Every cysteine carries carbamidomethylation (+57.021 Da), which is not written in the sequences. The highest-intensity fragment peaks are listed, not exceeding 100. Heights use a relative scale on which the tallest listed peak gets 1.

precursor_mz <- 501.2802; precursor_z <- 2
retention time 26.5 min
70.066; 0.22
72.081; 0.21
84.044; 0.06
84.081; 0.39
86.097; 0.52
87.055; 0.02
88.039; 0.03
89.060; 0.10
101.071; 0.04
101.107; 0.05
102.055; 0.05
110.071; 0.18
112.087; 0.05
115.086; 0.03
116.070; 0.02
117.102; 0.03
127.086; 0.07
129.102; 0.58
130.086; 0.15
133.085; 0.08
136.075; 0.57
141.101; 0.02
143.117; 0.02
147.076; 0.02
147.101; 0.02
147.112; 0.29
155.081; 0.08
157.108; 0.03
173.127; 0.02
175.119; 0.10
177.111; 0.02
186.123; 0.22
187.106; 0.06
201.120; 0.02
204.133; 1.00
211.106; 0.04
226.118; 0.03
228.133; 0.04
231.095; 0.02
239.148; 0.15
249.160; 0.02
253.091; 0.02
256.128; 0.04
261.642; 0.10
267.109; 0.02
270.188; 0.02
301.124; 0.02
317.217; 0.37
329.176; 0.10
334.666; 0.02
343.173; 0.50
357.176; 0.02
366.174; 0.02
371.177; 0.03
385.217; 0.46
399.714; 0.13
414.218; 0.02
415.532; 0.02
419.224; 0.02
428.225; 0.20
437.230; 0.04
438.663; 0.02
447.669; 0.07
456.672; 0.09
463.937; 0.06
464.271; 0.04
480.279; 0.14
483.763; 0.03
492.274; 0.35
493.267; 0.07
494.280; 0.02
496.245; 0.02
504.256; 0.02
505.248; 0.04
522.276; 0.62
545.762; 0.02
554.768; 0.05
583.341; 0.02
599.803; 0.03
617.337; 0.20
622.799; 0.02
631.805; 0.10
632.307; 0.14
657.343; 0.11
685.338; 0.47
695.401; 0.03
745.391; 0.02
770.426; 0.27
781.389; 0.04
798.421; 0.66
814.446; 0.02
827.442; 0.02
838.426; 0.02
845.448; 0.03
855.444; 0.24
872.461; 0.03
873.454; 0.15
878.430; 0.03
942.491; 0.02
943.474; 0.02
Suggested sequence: RIDHYLGK, probability 0.99
Elemental formula: C45H72N14O12
Calculated monoisotopic mass: 1000.5454 Da
Mass error: +0.4 ppm
Bonds covered: 7 of 7
Protein: Glucose-6-phosphate 1-dehydrogenase (G6PD, P11413)
Residues: 198-205
Specificity: one end was not made by the enzyme
Order not shown by the fragments: none
Peak labels: 204.133 -> y2 | 798.421 -> b6 | 522.276 -> b4 | 129.102 -> y1-H2O | 136.075 -> Imm-Y | 86.097 -> Imm-L/I | 343.173 -> b5^2 | 685.338 -> b5 | 385.217 -> b3 | 84.081 -> Imm-K-NH3 | 317.217 -> y3 | 492.274 -> p-H2O^2 | 147.112 -> y1 | 770.426 -> a6 | 855.444 -> b7 | 186.123 -> y2-H2O | 428.225 -> b7^2 | 617.337 -> y5 | 110.071 -> Imm-H | 130.086 -> y1-NH3 | 480.279 -> y4 | 399.714 -> b6^2 | 657.343 -> a5 | 261.642 -> b4^2 | 187.106 -> y2-NH3 | 101.107 -> Imm-K | 112.087 -> Imm-R-NH3 | 781.389 -> b6-NH3 | 505.248 -> b4-NH3 | 845.448 -> y7 | 88.039 -> Imm-D | 419.224 -> b7-H2O^2 | 253.091 -> int DH | 366.174 -> int IDH | 827.442 -> y7-H2O | 494.280 -> a4 | 270.188 -> b2 | 414.218 -> y7-H2O^2

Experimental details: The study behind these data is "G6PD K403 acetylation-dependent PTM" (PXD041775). Organism of origin: Homo sapiens. The sample: strain: HEK293T; material: immunoprecipitated Flag-tagged G6PD (gel band); extract: anti-Flag immunoprecipitation, in-gel tryptic digest. Proteins were proteolysed with trypsin. Spectra were recorded on Q Exactive using HCD fragmentation.